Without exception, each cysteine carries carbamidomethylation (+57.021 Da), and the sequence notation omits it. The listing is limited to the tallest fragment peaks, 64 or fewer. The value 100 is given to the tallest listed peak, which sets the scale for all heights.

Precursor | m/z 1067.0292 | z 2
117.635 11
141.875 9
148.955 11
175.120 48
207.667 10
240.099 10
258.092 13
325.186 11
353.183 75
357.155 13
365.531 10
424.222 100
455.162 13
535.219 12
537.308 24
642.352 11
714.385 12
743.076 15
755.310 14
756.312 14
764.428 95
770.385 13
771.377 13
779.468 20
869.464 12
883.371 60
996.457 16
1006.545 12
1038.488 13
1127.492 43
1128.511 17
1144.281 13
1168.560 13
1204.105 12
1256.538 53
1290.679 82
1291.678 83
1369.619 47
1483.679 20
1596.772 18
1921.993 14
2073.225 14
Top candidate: (pyro)-QQLALNLLEMIQQECYR
How sure: 99%
Formula: C92H149N25O29S2
Theoretical neutral mass: 2132.0394 Da
Mass error: +2.1 ppm
Explained intensity: 56%
Cleavages seen: 11 of 16
Protein's organism: Homo sapiens
Residues whose order the peaks leave open: Q1-Q2, N6-L7, Q13-Y16
Assigned peaks: 175.12 = y1, 755.31 = y5, 883.37 = y6, 996.46 = y7, 1127.49 = y8, 1256.54 = y9, 1369.62 = y10, 1596.77 = y12, 240.10 = b2, 353.18 = b3, 424.22 = b4, 537.31 = b5, 764.43 = b7, 1006.55 = b9, 325.19 = a3

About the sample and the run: Sample organism: Homo sapiens. Recorded for this sample: material: cell line. The peptides come from proteins digested with trypsin. Method used for fragmentation: HCD.